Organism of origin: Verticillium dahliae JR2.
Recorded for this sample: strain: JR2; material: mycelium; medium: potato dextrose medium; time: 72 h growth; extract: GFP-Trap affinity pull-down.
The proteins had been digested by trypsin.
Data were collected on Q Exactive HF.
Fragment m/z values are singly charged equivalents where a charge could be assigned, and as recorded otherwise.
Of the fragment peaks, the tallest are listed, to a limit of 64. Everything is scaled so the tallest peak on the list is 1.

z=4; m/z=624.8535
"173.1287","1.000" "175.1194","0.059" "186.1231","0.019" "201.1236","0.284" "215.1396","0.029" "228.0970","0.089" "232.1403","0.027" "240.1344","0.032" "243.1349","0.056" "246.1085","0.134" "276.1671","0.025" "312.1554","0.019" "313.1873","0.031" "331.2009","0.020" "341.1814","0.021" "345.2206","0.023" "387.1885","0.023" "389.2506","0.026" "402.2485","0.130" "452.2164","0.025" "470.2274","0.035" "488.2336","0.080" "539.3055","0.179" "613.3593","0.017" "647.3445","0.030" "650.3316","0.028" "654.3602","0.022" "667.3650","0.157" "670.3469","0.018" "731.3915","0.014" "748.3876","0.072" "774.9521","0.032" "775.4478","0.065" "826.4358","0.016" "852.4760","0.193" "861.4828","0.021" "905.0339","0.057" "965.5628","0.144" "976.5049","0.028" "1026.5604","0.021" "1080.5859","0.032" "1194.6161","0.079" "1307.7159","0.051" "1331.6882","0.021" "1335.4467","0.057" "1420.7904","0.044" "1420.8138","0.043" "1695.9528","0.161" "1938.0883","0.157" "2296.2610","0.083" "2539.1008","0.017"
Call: TVTGSLEIFKLLNDLGKQHGIGR (confidence 0.99)
Mods: none
Monoisotopic mass: 2495.3860 Da
Protein match: Argininosuccinate synthase (BJF96_g8571, A0A2J8D106)
Location: 242-264
Organism: Verticillium dahliae
Precursor neutral mass: 2495.385 Da
Fragment annotation: {"175.1194": "y1", "232.1403": "y2", "345.2206": "y3", "402.2485": "y4", "539.3055": "y5", "667.3650": "y6", "852.4760": "y8", "965.5628": "y9", "1080.5859": "y10", "1194.6161": "y11", "1307.7159": "y12", "654.3602": "y12^2", "1420.7904": "y13", "774.9521": "y14^2", "1695.9528": "y15", "905.0339": "y16^2", "1938.0883": "y17", "2296.2610": "y21", "201.1236": "b2", "650.3316": "y6-NH3", "341.1814": "b4-H2O", "670.3469": "b7-H2O", "173.1287": "a2", "186.1231": "internal GK", "215.1396": "internal LE-CO", "228.0970": "internal TGS-H2O", "243.1349": "internal LE", "246.1085": "internal TGS", "387.1885": "internal GSLE"}